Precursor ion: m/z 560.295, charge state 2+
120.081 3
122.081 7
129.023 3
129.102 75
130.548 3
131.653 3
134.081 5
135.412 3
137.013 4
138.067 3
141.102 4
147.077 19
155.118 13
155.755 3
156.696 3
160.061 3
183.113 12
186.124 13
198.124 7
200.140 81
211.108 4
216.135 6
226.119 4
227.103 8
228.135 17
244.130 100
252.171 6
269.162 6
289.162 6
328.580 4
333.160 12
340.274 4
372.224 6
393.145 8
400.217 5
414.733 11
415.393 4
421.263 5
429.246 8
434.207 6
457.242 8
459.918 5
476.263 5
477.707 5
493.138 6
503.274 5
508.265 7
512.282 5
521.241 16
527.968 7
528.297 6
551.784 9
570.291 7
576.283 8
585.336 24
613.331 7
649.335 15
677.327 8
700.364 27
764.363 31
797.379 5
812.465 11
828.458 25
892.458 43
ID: NIKSTM(+15.99)GKPQ [99%]
Mods: oxidation on M6
Share of listed intensity explained: 62%
Bonds covered: 9 of 9
Measured neutral mass: 1118.575 Da
Matched peaks: y1 (147.077); internal GK (186.124); internal KS-H2O (198.124); a2 (200.140); b2-NH3 (211.108); internal KS (216.135); y2-H2O (226.119); y2-NH3 (227.103); b2 (228.135); y2 (244.130); internal M(+15.99)GK (333.160); y3 (372.224); internal STM(+15.99)G (393.145); y4 (429.246); internal TM(+15.99)GK (434.207); y9 2+ (503.274); y5-CH4SO (512.282); precursor-CH4SO 2+ (528.297); precursor-NH3 2+ (551.784); y5 (576.283); y6-CH4SO (613.331); y6 (677.327); y7-CH4SO (700.364); y7 (764.363); b8-CH4SO (812.465); y8-CH4SO (828.458); y8 (892.458)

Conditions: Organism(s): Caenorhabditis elegans. The proteins were cleaved with chymotrypsin.